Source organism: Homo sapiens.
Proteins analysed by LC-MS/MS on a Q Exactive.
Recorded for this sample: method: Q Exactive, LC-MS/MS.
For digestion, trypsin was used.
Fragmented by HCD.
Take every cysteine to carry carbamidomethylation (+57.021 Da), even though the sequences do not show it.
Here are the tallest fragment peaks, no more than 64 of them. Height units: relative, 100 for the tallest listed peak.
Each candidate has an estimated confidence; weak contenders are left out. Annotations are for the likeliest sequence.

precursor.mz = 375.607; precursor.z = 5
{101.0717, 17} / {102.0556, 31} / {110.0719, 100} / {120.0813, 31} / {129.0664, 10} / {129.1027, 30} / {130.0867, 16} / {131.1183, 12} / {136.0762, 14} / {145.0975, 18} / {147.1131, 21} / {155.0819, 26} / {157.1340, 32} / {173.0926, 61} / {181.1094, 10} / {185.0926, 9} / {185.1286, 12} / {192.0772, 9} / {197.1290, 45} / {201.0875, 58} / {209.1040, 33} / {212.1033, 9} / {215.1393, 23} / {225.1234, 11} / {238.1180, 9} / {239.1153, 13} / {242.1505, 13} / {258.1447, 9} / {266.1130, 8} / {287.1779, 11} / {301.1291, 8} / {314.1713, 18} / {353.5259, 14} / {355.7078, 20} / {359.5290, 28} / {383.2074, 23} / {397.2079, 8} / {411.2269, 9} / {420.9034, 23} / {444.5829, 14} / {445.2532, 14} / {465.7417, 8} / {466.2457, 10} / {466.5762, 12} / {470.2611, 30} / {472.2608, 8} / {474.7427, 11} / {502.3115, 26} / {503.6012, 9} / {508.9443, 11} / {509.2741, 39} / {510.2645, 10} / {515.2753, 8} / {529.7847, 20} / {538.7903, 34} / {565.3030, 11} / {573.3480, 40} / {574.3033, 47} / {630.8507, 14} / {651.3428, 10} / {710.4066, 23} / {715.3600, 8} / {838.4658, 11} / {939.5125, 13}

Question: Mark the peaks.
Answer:
mz,ion
101.0717,Q immonium
102.0556,E immonium
110.0719,H immonium
129.1027,y1-H2O
130.0867,y1-NH3
147.1131,y1
157.1340,internal AL-CO
173.0926,a2
181.1094,internal AH-CO
185.1286,internal AL
201.0875,b2
209.1040,internal AH
239.1153,internal HT
242.1505,internal LQ
258.1447,y2-NH3
287.1779,y5++
314.1713,b3
355.7078,y6++
359.5290,y9+++
383.2074,y10+++
411.2269,y7-NH3++
420.9034,y11+++
444.5829,y12+++
470.2611,y8++
502.3115,y4
510.2645,b10-NH3++
529.7847,y9-H2O++
538.7903,y9++
565.3030,y10-H2O++
573.3480,y5
574.3033,y10++
630.8507,y11++
710.4066,y6
838.4658,y7
939.5125,y8

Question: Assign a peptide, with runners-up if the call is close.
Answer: {"AELQTALAHTQHAARQK": 0.99}

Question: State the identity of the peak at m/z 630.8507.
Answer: For m/z 630.8507, the assignment is y11++: the last 11 residues (LAHTQHAARQK), charge 2+.

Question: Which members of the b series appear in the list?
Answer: b2 and b3.